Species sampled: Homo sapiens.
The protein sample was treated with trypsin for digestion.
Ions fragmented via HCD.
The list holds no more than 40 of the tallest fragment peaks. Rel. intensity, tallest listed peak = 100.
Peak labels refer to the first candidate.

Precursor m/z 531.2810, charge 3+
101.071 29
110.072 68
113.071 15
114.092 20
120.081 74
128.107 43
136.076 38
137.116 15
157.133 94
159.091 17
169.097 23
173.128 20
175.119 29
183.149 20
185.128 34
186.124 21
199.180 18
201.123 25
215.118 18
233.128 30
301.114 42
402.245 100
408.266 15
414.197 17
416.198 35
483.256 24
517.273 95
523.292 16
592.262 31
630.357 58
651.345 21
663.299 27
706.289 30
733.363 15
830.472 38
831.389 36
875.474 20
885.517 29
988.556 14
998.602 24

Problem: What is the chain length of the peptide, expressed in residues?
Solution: Length: 15 residues.

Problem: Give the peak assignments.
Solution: [(110.072, "imm H"), (120.081, "imm F"), (173.128, "int. SL-CO"), (175.119, "y1"), (201.123, "int. SL"), (233.128, "a2"), (402.245, "y4"), (416.198, "b8-H2O++"), (517.273, "y5"), (592.262, "b5"), (630.357, "y6"), (663.299, "b6"), (830.472, "y8"), (831.389, "b8-H2O")]

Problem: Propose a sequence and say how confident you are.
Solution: [Acetyl]-AFGHHAVSLLDGGLR, probability 99%

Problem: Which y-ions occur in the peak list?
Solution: y1, y4, y5, y6 and y8.

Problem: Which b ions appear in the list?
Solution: b5 and b6.

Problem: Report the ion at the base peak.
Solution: The ion y4 gives the peak at m/z 402.245; it corresponds to the last 4 residues (GGLR), charge 1+.